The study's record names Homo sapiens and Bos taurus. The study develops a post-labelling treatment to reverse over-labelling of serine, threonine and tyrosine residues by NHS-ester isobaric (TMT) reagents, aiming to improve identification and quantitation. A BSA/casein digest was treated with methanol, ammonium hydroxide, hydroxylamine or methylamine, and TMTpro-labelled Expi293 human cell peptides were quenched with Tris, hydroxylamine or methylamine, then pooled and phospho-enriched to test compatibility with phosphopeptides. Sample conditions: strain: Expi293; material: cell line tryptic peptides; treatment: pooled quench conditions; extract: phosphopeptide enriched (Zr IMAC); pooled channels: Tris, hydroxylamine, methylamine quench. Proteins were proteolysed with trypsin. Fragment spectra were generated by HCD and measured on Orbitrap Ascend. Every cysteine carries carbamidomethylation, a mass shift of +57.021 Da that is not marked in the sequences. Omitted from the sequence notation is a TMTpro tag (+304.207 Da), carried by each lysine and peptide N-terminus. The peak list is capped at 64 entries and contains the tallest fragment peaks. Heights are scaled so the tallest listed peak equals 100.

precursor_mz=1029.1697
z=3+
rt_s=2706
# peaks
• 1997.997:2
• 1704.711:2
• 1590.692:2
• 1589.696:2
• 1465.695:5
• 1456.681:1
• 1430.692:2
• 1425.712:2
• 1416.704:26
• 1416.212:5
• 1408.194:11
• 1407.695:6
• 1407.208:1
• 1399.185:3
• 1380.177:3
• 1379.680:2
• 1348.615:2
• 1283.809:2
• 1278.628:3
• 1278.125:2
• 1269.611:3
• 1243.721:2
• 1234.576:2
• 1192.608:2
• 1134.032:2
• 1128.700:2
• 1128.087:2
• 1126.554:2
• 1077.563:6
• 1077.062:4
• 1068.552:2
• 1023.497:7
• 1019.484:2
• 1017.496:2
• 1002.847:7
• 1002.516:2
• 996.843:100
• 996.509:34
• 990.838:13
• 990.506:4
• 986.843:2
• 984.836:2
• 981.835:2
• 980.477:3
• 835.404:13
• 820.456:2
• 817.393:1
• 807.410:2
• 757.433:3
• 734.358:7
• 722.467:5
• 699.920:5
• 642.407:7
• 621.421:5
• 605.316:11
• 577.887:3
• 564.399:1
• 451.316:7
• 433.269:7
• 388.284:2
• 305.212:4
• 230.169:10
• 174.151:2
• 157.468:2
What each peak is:
  451.316 y1 +K
  564.399 y2 +L
  621.421 y3 +G
  722.467 y4 +T
  577.887 y5(2+) +K
  1283.809 y6 +E
  642.407 y6(2+)
  699.920 y7(2+) +D
  757.433 y8(2+) +D
  433.269 b1 +Q
  605.316 b3 +GD
  734.358 b4 +E
  835.404 b5 +T
  1019.484 b7 +PS
  1234.576 b9 +TN
  1348.615 b10 +N
  820.456 y10-98(2+)
  1077.062 y15-98(2+)
  1278.125 y19-98(2+)
  817.393 b5-18
  1589.696 b13-98
  1704.711 b14-98
  807.410 a5
  996.509 precursor-98(3+)
  1023.497 precursor-17(3+)
  305.212 cleaved tag
  996.843 precursor-98(3+)+i
  1077.563 y15-98(2+)+i
  1278.628 y19-98(2+)+i
  1590.692 b13-98+i
Sequences that fit: {"QGDETPSTNNGS[Phospho]DDEKTGLK": 0.99}
PTMs: phosphorylation on S12
Calculated monoisotopic mass: 3084.5070 Da
Error: -6.4 ppm
Explained intensity: 65%
Measured neutral mass: 3084.487 Da
Residues the ladder does not order: G2-D3, P6-S7, T8-N9, G11-S12